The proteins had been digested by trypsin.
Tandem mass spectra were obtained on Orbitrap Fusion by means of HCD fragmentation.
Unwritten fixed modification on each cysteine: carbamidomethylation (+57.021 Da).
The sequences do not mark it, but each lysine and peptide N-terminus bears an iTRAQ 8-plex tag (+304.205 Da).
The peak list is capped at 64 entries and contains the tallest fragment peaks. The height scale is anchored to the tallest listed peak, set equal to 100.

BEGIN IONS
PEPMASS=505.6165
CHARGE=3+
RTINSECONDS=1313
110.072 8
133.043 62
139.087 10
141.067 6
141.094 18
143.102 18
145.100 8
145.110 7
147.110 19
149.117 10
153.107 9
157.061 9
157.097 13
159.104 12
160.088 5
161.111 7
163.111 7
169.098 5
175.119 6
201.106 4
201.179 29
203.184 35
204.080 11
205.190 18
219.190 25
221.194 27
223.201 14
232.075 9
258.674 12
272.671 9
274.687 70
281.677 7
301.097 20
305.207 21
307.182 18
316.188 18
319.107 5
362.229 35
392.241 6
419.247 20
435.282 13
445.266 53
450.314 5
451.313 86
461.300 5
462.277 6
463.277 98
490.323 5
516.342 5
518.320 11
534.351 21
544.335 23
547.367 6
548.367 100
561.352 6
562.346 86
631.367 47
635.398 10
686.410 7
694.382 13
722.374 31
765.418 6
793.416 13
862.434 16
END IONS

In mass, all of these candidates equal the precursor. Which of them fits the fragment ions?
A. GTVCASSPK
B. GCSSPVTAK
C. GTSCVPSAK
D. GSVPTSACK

GTVCASSPK, labeled A.

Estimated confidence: 99%
Identified fragments:
ion	m/z
y2	548.367
b2	463.277
y1	451.313
b3	562.346
y2++	274.687
imm C(cam)	133.043
b2-H2O	445.266
b1	362.229
b4	722.374
b3-H2O	544.335
cleaved tag	305.207
a3	534.351
b6-H2O	862.434
a2	435.282
a4	694.382
b5	793.416
internal CA-CO	204.080
y3	635.398
internal CA	232.075
a5	765.418
internal CAS	319.107